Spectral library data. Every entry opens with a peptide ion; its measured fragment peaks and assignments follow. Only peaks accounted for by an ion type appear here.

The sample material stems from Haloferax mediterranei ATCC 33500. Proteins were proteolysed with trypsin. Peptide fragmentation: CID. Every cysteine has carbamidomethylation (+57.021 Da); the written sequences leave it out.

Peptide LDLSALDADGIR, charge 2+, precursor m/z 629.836
86.0960 = 100 L/I immonium
175.1157 = 11 y(1)
201.1236 = 26 a(2)
229.1179 = 57 b(2)
300.1523 = 7 int(ALD)
342.1991 = 11 b(3)
387.1831 = 8 int(DLSA)
460.2493 = 6 y(4)
482.2559 = 9 b(5)-H2O
500.2700 = 10 b(5)
515.7769 = 24 y(10)(2+)
531.2853 = 20 y(5)
620.8234 = 14 precursor-H2O(2+)
646.3141 = 29 y(6)
759.3994 = 25 y(7)
830.4322 = 19 y(8)
917.4649 = 37 y(9)
1030.5459 = 12 y(10)
Match confidence: confident, 99%

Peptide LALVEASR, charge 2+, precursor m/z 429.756
72.0797 = 7 V immonium
86.0955 = 86 L/I immonium
157.1326 = 14 a(2)
185.1277 = 100 b(2)
213.1572 = 9 int(LV)
229.1163 = 6 int(VE)
262.1516 = 5 y(2)
298.2085 = 20 b(3)
328.6896 = 5 y(6)-H2O(2+)
333.1880 = 8 y(3)
337.6938 = 20 y(6)(2+)
369.2843 = 9 a(4)
397.2731 = 5 b(4)
413.2411 = 3 int(ALVE)
444.2260 = 2 y(4)-H2O
462.2308 = 39 y(4)
526.3254 = 4 b(5)
561.2953 = 42 y(5)
674.3812 = 44 y(6)
745.4224 = 10 y(7)
Match confidence: confident, 99%

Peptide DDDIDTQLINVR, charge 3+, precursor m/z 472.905
74.0593 = 22 T immonium
84.0444 = 34 Q-NH3 immonium
86.0953 = 100 L/I immonium
88.0380 = 22 a(1)
101.0702 = 13 Q immonium
175.1202 = 9 y(1)
203.0640 = 26 a(2)
274.1840 = 24 y(2)
345.1388 = 15 int(DTQ)
346.0862 = 20 b(3)
388.2354 = 35 y(3)
431.1759 = 11 a(4)
459.1674 = 21 b(4)
501.3123 = 38 y(4)
614.3975 = 22 y(5)
657.2270 = 9 b(6)-H2O
675.2342 = 10 b(6)
916.3864 = 8 b(8)
Match confidence: confident, 99%